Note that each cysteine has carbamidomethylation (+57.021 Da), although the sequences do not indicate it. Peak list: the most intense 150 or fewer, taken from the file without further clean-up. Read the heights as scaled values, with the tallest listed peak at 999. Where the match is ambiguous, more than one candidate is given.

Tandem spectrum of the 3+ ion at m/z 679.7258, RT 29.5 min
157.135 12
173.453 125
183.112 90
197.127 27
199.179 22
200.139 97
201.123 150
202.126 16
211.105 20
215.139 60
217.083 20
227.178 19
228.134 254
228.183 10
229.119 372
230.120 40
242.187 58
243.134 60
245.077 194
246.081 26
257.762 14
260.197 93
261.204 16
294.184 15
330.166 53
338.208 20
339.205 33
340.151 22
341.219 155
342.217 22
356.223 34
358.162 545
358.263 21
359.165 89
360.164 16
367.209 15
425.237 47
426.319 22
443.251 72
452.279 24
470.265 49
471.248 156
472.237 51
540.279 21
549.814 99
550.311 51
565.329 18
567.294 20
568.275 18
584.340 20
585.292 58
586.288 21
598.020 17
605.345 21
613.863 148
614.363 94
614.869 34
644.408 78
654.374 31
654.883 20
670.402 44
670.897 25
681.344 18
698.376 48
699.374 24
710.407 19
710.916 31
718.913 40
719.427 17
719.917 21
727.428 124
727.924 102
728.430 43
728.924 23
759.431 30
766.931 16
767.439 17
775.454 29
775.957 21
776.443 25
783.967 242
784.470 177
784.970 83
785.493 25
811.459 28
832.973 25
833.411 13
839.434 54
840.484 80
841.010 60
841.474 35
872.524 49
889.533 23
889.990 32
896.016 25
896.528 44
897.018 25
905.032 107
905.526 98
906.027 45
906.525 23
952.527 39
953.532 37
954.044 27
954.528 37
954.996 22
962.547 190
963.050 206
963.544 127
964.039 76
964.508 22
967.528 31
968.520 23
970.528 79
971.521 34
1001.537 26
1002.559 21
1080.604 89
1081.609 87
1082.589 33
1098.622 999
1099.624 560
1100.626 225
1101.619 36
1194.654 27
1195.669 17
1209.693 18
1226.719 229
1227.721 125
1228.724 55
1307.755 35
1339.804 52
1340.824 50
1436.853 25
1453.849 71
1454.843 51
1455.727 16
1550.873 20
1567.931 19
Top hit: IDEIINIKPEIDRVEIK (confidence 99%)
Modified residues: none
Formula: C91H157N23O29
Matched intensity: 79%
Backbone bonds with an ion: 12 of 16
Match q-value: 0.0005
From protein: L-erythro-3,5-diaminohexanoate dehydrogenase (kdd, Q8RHX3)
Protein positions: 126-142
Protein's organism: Fusobacterium nucleatum
Annotation: 200.139 [internal-IN-CO], 201.123 [a2], 202.126 [a2 13C], 211.105 [b2-H2O], 215.139 [internal-EI-CO], 217.083 [internal-DE-CO], 227.178 [internal-II], 228.134 [internal-IN], 229.119 [b2], 230.120 [b2 13C], 242.187 [y2-H2O], 243.134 [internal-EI], 245.077 [internal-DE], 246.081 [internal-DE 13C], 260.197 [y2], 330.166 [a3], 340.151 [b3-H2O], 341.219 [internal-IIN], 358.162 [b3], 359.165 [b3 13C], 443.251 [a4], 470.265 [internal-EIIN], 471.248 [b4], 549.814 [y9²⁺], 550.311 [y9²⁺ 13C], 584.340 [b5], 605.345 [y10-NH3²⁺], 613.863 [y10²⁺], 614.363 [y10²⁺ 13C], 614.869 [y10²⁺ 13C2], 644.408 [y5], 670.402 [y11²⁺], 681.344 [b6-NH3], 698.376 [b6], 699.374 [b6 13C], 718.913 [y12-NH3²⁺], 727.428 [y12²⁺], 727.924 [y12²⁺ 13C], 728.430 [y12²⁺ 13C2], 759.431 [y6], 766.931 [b13-NH3²⁺], 767.439 [b13-NH3²⁺ 13C], 775.454 [y13-NH3²⁺], 775.957 [y13-NH3²⁺ 13C], 783.967 [y13²⁺], 784.470 [y13²⁺ 13C], 784.970 [y13²⁺ 13C2], 811.459 [b7], 872.524 [y7], 896.016 [y15-H2O²⁺], 896.528 [y15-NH3²⁺], 905.032 [y15²⁺], 905.526 [y15²⁺ 13C], 906.027 [y15²⁺ 13C2], 906.525 [y15²⁺ 13C3], 962.547 [y16²⁺], 963.050 [y16²⁺ 13C], 963.544 [y16²⁺ 13C2], 964.039 [y16²⁺ 13C3], 1080.604 [y9-H2O], 1081.609 [y9-H2O 13C], 1098.622 [y9], 1099.624 [y9 13C], 1100.626 [y9 13C2], 1209.693 [y10-NH3], 1226.719 [y10], 1227.721 [y10 13C], 1228.724 [y10 13C2], 1339.804 [y11], 1453.849 [y12], 1454.843 [y12 13C]

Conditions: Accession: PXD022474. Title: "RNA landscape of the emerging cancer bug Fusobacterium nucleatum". Source species: Fusobacterium nucleatum subsp. nucleatum ATCC 23726. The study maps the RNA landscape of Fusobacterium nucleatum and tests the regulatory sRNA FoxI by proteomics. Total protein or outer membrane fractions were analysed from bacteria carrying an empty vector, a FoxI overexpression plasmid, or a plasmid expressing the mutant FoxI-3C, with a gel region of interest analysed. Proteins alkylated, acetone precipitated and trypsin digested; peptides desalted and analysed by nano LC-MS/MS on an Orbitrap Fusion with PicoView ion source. Sample details: strain: ATCC 23726. The digest was prepared with trypsin. Which instrument and fragmentation? Orbitrap Fusion and HCD.